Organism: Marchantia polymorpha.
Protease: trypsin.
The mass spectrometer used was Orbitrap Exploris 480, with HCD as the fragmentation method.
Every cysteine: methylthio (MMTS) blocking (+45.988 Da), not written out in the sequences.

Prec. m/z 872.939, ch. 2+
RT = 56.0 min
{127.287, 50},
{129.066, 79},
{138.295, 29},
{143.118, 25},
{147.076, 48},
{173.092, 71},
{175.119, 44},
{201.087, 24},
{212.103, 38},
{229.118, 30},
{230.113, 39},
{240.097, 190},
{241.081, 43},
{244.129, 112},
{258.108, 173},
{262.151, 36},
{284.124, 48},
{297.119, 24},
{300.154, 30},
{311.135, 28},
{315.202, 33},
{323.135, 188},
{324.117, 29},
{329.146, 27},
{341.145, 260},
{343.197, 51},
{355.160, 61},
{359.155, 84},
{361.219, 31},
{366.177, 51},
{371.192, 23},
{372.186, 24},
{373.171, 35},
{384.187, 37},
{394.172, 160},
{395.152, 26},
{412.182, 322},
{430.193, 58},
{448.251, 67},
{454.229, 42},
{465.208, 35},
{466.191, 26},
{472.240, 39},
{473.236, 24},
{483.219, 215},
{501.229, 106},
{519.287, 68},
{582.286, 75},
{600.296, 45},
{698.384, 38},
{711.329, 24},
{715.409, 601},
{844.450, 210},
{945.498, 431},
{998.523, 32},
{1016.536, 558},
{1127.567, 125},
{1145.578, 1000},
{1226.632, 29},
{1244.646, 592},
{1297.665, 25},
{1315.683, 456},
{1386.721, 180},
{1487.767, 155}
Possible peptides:
1. EQTAAVEATEPVASVSR [99%]
PTMs: none
Elemental formula: C72H121N21O29
Calculated mass: 1743.8639 Da
Observed mass: 1743.863 Da
Residues the ladder does not order: E1-Q2, P11-V12
Assignments:
175.119 y1
262.151 y2
361.219 y3
448.251 y4
519.287 y5
715.409 y7
844.450 y8
945.498 y9
1016.536 y10
1145.578 y11
1244.646 y12
1315.683 y13
1386.721 y14
1487.767 y15
258.108 b2
359.155 b3
430.193 b4
501.229 b5
600.296 b6
698.384 y7-NH3
998.523 y10-H2O
1127.567 y11-H2O
1226.632 y12-H2O
1297.665 y13-H2O
240.097 b2-H2O
241.081 b2-NH3
341.145 b3-H2O
412.182 b4-H2O
483.219 b5-H2O
582.286 b6-H2O
711.329 b7-H2O
230.113 a2
473.236 a5
173.092 internal TA
201.087 internal EA
229.118 internal VE
244.129 internal TAA
300.154 internal AVE
343.197 internal TAAV
371.192 internal AAVE
372.186 internal QTAA